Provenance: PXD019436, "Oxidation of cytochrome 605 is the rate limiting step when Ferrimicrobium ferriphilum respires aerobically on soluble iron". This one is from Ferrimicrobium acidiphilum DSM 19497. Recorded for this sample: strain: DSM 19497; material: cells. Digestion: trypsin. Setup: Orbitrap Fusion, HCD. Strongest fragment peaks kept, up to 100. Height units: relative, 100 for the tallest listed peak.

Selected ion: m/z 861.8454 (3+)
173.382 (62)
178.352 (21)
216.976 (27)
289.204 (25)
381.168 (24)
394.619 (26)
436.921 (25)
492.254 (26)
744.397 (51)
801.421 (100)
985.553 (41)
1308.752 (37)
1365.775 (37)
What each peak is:
y8: 801.421
y7: 744.397
y10: 985.553
y13: 1308.752
y14: 1365.775
Sequence: IVIAPSNPILSIGPILALGGVGDQLR - 0.60